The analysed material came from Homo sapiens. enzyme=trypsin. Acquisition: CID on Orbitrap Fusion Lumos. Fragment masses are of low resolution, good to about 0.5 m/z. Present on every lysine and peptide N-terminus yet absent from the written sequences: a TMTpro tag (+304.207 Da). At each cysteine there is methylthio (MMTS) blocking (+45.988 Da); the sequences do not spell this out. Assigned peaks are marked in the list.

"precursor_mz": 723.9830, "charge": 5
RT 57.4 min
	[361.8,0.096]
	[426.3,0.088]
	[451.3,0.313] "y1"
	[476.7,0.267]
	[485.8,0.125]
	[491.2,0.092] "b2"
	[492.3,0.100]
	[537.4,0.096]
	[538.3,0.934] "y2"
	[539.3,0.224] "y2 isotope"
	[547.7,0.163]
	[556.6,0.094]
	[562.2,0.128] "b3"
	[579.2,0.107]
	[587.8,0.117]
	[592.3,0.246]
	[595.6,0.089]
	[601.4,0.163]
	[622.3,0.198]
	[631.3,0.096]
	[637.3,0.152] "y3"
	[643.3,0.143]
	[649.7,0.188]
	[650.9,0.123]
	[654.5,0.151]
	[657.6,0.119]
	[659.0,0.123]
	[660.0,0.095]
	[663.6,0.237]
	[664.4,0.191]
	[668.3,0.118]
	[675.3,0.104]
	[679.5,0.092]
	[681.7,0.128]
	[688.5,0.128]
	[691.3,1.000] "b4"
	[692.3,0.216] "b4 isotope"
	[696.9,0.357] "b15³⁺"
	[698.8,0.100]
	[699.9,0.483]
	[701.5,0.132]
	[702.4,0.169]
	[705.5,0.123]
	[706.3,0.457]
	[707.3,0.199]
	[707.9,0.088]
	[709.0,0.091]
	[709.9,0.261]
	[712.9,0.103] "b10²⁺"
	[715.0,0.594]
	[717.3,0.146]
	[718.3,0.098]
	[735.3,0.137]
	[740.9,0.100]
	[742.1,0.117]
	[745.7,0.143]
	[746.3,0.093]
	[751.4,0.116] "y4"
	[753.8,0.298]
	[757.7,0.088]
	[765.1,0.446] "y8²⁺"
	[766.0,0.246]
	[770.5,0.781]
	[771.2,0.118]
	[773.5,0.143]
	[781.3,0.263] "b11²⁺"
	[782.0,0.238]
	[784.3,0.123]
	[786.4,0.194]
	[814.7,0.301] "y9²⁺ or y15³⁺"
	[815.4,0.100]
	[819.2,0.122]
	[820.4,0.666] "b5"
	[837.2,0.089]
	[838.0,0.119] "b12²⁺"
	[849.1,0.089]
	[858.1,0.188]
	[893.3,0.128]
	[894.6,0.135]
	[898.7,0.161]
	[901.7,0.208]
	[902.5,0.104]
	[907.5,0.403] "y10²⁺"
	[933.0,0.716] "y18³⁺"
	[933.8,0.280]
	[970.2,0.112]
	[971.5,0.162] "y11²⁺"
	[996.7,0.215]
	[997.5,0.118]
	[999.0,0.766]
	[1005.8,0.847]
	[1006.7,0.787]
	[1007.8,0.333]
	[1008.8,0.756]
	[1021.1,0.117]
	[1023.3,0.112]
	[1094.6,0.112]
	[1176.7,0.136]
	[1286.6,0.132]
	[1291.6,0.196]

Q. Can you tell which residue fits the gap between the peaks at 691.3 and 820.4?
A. The gap is 129.1, which matches glutamate (E), residue mass 129.0.

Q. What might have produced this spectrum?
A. ADAEEPQEHIHIQWVDDDKNVSK
Estimated confidence: very strong, 99%

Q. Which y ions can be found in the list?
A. y1, y2, y3, y4, y8, y10, y11 and y18.

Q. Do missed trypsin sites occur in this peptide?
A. Missed sites: 1, after K19.

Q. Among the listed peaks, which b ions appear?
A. b2, b3, b4, b5, b10, b11, b12 and b15.

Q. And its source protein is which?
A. Zinc finger FYVE domain-containing protein 9 (ZFYVE9, O95405), residues 1255 to 1277.